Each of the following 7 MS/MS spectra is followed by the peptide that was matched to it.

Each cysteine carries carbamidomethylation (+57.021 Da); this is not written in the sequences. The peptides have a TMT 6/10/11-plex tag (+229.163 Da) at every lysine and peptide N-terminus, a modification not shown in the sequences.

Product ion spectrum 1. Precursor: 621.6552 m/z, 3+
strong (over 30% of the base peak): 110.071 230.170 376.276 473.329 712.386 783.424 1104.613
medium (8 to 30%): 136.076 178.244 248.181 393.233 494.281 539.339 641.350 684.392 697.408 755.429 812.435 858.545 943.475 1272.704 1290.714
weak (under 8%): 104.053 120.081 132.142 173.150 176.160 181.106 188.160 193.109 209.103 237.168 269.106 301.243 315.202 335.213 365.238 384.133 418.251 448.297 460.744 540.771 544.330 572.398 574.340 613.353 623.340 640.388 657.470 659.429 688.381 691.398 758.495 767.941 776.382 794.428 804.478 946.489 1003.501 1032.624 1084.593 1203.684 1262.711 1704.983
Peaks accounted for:
| m/z | ion |
|---|---|
| 104.053 | M immonium |
| 110.071 | H immonium |
| 120.081 | F immonium |
| 136.076 | Y immonium |
| 209.103 | internal AH |
| 230.170 | whole tag |
| 269.106 | internal HM |
| 365.238 | a1+ |
| 376.276 | y1+ |
| 384.133 | internal HMD |
| 393.233 | b1+ |
| 460.744 | b6++ |
| 494.281 | b2+ |
| 539.339 | y2+ |
| 540.771 | y7++ |
| 613.353 | a3+ |
| 623.340 | b3-H2O+ |
| 640.388 | y3+ |
| 641.350 | b3+ |
| 684.392 | a4+ |
| 697.408 | y4+ |
| 712.386 | b4+ |
| 755.429 | a5+ |
| 783.424 | b5+ |
| 794.428 | y5-H2O+ |
| 812.435 | y5+ |
| 943.475 | y6+ |
Match: YTFAAHMDGTYK
Estimated probability: 99%
Modifications: only the fixed ones
Elemental formula: C80[13C]8H129N17[15N]2O23S

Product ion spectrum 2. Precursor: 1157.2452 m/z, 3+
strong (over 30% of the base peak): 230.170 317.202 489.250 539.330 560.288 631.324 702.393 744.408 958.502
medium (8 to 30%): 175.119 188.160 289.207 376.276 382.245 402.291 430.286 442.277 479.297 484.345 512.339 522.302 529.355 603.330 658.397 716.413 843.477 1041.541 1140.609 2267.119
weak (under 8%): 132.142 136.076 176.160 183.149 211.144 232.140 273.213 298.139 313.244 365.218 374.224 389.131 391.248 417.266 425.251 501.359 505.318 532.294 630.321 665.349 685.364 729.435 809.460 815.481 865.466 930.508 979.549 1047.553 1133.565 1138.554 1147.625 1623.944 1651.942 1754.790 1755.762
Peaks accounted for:
| m/z | ion |
|---|---|
| 136.076 | Y immonium |
| 175.119 | y1+ |
| 183.149 | internal PL-CO |
| 211.144 | internal PL |
| 230.170 | whole tag |
| 232.140 | y2+ |
| 289.207 | a1+ |
| 317.202 | b1+ |
| 365.218 | internal PPLG |
| 374.224 | b2+ |
| 389.131 | internal PMC |
| 425.251 | y4-NH3+ |
| 442.277 | y4+ |
| 489.250 | b3+ |
| 512.339 | internal PGK |
| 522.302 | y5-NH3+ |
| 532.294 | a4+ |
| 539.330 | y5+ |
| 560.288 | b4+ |
| 603.330 | a5+ |
| 631.324 | b5+ |
| 685.364 | y6-NH3+ |
| 702.393 | y6+ |
| 716.413 | a6+ |
| 744.408 | b6+ |
| 815.481 | a7+ |
| 843.477 | b7+ |
| 930.508 | a8+ |
| 958.502 | b8+ |
| 1041.541 | b9-CH4SO+ |
| 1133.565 | y18++ |
| 1138.554 | y10+ |
| 1140.609 | b10-CH4SO+ |
| 1651.942 | b13-CH4SO+ |
| 1754.790 | y15+ |
Match: SGDAAIVDM[Oxidation]VPGKPMCVESFSDYPPLGR
Estimated probability: 98%
Modifications: oxidation on M9
Elemental formula: C146[13C]8H243N35[15N]2O47S3

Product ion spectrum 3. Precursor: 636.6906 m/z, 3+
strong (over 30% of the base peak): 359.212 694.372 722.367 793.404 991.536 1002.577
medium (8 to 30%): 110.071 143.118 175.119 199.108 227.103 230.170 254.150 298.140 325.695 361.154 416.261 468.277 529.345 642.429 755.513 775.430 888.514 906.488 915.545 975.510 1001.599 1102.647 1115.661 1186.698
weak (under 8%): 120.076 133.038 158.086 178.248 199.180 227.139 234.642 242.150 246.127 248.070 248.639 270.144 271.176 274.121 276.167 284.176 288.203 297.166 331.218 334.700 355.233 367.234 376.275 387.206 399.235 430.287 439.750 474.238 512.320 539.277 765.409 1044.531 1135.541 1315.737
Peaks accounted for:
| m/z | ion |
|---|---|
| 110.071 | H immonium |
| 175.119 | y1+ |
| 199.108 | internal PE-CO |
| 227.103 | internal PE |
| 230.170 | whole tag |
| 242.150 | internal LQ |
| 246.127 | internal CL-CO |
| 248.070 | internal SC |
| 248.639 | b2++ |
| 271.176 | y2-NH3+ |
| 274.121 | internal CL |
| 288.203 | y2+ |
| 297.166 | b3++ |
| 298.140 | internal PEA |
| 331.218 | a1+ |
| 355.233 | internal LLQ |
| 359.212 | b1+ |
| 361.154 | internal LSC |
| 387.206 | internal CLL |
| 399.235 | y3-NH3+ |
| 416.261 | y3+ |
| 468.277 | a2+ |
| 474.238 | internal LSCL |
| 512.320 | y4-NH3+ |
| 529.345 | y4+ |
| 642.429 | y5+ |
| 694.372 | a4+ |
| 722.367 | b4+ |
| 755.513 | y6+ |
| 765.409 | a5+ |
| 775.430 | y13++ |
| 793.404 | b5+ |
| 906.488 | b6+ |
| 915.545 | y7+ |
| 975.510 | b7-H2O+ |
| 1002.577 | y8+ |
| 1115.661 | y9+ |
| 1135.541 | b8-H2O+ |
| 1186.698 | y10+ |
| 1315.737 | y11+ |
Match: EHPEALSCLLLQLR
Estimated probability: 99%
Modifications: only the fixed ones
Elemental formula: C81[13C]4H143N22[15N]O24S

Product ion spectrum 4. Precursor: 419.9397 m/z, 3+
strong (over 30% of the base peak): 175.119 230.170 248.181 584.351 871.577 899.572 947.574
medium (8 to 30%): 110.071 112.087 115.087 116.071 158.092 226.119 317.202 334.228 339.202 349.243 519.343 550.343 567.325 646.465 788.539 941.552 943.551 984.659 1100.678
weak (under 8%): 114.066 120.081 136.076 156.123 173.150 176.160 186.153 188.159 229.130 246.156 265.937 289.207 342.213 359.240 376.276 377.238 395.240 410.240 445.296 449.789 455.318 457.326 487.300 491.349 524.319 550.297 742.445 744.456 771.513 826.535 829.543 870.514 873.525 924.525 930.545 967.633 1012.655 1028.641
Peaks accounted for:
| m/z | ion |
|---|---|
| 112.087 | R-NH3 immonium |
| 158.092 | y1-NH3+ |
| 175.119 | y1+ |
| 229.130 | y2-NH3+ |
| 230.170 | whole tag |
| 246.156 | y2+ |
| 289.207 | a1+ |
| 317.202 | b1+ |
| 339.202 | internal PQL |
| 342.213 | y3-NH3+ |
| 359.240 | y3+ |
| 410.240 | internal PQLA |
| 487.300 | y4+ |
| 567.325 | y5-NH3+ |
| 584.351 | y5+ |
| 646.465 | a2+ |
| 771.513 | b3+ |
| 871.577 | a4+ |
| 899.572 | b4+ |
| 984.659 | a5+ |
| 1012.655 | b5+ |
Match: SKPQLAR
Estimated probability: 99%
Modifications: only the fixed ones
Elemental formula: C50[13C]8H102N14[15N]2O14

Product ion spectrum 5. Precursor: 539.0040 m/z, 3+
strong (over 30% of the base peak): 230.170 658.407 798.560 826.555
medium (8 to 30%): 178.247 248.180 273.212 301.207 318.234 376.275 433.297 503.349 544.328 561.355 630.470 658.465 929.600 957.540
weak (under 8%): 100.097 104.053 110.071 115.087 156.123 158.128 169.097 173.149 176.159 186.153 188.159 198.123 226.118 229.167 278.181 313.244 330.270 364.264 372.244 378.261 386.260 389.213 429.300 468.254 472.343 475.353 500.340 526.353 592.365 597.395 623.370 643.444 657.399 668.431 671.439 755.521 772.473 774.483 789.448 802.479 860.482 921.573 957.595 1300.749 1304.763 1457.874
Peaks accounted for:
| m/z | ion |
|---|---|
| 104.053 | M immonium |
| 169.097 | internal PA |
| 198.123 | internal PQ-CO |
| 226.118 | internal PQ |
| 230.170 | whole tag |
| 273.212 | a1+ |
| 301.207 | b1+ |
| 376.275 | y1+ |
| 378.261 | b3++ |
| 433.297 | y2+ |
| 526.353 | internal KPA |
| 544.328 | y3-NH3+ |
| 561.355 | y3+ |
| 630.470 | a2+ |
| 657.399 | internal KPAM |
| 658.407 | y4+ |
| 658.465 | b2+ |
| 755.521 | b3+ |
| 789.448 | y5+ |
| 798.560 | a4+ |
| 826.555 | b4+ |
| 860.482 | y6+ |
| 929.600 | a5+ |
| 957.540 | y7+ |
| 957.595 | b5+ |
Match: AKPAMPQGK
Estimated probability: 99%
Modifications: only the fixed ones
Elemental formula: C64[13C]12H130N15[15N]3O17S

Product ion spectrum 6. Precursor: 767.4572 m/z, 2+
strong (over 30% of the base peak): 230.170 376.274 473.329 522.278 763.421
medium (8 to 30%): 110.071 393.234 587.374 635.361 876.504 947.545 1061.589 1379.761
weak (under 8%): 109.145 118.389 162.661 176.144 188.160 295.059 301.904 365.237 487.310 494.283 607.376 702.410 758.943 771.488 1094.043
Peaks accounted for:
| m/z | ion |
|---|---|
| 230.170 | whole tag |
| 365.237 | a1+ |
| 376.274 | y1+ |
| 393.234 | b1+ |
| 473.329 | y2+ |
| 494.283 | a2+ |
| 522.278 | b2+ |
| 587.374 | y3+ |
| 635.361 | b3+ |
| 758.943 | precursor-NH3++ |
| 763.421 | b4+ |
| 771.488 | y5+ |
| 876.504 | b5+ |
| 947.545 | b6+ |
| 1061.589 | b7+ |
Match: YELQLANPK
Estimated probability: 99%
Modifications: only the fixed ones
Elemental formula: C65[13C]8H118N14[15N]2O19

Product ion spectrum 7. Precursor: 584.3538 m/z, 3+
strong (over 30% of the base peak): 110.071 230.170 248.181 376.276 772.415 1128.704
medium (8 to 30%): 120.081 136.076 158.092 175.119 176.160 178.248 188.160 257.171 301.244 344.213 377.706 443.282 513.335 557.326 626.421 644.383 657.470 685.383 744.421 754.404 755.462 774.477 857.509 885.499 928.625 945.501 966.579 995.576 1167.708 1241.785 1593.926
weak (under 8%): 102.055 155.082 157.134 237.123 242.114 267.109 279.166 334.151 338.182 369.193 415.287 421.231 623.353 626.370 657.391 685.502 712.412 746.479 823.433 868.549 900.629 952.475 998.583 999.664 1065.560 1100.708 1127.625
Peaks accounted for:
| m/z | ion |
|---|---|
| 102.055 | E immonium |
| 136.076 | Y immonium |
| 158.092 | y1-NH3+ |
| 175.119 | y1+ |
| 230.170 | whole tag |
| 301.244 | a1+ |
| 338.182 | y2+ |
| 623.353 | y5+ |
| 823.433 | y7+ |
| 900.629 | a4+ |
| 928.625 | b4+ |
| 952.475 | y8+ |
| 999.664 | b5+ |
| 1065.560 | y9+ |
| 1100.708 | a6+ |
| 1128.704 | b6+ |
| 1241.785 | b7+ |
Match: VKLEAEIATYR
Estimated probability: 99%
Modifications: only the fixed ones
Elemental formula: C74[13C]8H137N17[15N]2O22

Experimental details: The specimen is from Homo sapiens. Digestion enzyme: trypsin. Mass spectrometer: Q Exactive.